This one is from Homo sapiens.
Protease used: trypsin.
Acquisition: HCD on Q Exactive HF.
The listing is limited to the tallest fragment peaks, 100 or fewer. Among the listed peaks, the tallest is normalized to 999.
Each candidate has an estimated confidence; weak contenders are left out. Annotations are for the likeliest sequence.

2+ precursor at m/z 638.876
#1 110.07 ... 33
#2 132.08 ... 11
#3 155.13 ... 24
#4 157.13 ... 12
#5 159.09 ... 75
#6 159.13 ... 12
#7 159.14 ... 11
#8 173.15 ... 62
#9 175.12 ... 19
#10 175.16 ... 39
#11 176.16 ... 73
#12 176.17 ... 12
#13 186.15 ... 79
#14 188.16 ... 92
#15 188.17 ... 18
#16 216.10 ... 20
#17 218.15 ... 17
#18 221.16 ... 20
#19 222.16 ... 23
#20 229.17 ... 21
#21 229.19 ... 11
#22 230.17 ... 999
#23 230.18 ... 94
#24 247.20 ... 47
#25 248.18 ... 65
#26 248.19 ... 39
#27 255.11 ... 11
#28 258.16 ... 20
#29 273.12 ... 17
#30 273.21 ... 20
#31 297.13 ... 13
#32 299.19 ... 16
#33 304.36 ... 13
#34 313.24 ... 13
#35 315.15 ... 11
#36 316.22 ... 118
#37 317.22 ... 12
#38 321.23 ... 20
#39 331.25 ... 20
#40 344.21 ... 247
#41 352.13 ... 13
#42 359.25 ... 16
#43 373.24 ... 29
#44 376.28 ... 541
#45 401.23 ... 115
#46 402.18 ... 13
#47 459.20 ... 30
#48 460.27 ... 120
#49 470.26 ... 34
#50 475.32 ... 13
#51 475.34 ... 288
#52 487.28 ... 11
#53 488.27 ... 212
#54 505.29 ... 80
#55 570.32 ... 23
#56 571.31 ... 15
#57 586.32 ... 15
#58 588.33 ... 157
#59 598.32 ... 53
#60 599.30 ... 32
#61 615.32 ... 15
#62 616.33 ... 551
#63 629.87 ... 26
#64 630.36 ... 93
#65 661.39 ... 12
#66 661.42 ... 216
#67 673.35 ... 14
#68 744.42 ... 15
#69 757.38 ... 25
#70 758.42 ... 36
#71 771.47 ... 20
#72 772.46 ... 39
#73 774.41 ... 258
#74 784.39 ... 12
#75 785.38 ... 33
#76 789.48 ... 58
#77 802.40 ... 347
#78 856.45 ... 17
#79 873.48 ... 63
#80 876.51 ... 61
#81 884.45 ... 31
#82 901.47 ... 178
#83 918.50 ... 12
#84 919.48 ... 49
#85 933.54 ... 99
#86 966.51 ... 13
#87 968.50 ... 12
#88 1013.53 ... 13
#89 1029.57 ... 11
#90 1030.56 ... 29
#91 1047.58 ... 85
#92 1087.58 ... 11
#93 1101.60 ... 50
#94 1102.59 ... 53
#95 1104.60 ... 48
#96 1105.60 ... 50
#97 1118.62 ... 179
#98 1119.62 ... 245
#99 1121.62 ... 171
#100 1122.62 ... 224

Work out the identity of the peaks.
{"376.28": "y1 +K[TMT6plex]", "475.34": "y2 +V", "661.42": "y3 +W", "789.48": "y4 +Q", "876.51": "y5 +S", "933.54": "y6 +G", "344.21": "b1 +[TMT6plex]-N", "401.23": "b2 +G", "488.27": "b3 +S", "616.33": "b4 +Q", "802.40": "b5 +W", "901.47": "b6 +V", "359.25": "y1-NH3", "771.47": "y4-H2O", "772.46": "y4-NH3", "470.26": "b3-H2O", "598.32": "b4-H2O", "599.30": "b4-NH3", "784.39": "b5-H2O", "785.38": "b5-NH3", "884.45": "b6-NH3", "316.22": "a1", "373.24": "a2", "460.27": "a3", "588.33": "a4", "774.41": "a5", "873.48": "a6", "629.87": "p-H2O 2+", "630.36": "p-NH3 2+", "216.10": "internal SQ", "255.11": "internal GSQ-H2O", "273.12": "internal GSQ", "315.15": "internal QW", "402.18": "internal SQW", "459.20": "internal GSQW", "159.09": "immonium W", "230.17": "tag ion"}

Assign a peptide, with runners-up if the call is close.
#1 [TMT6plex]-NGSQWVK[TMT6plex] (prob. 99%)

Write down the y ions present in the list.
y1, y2, y3, y4, y5 and y6.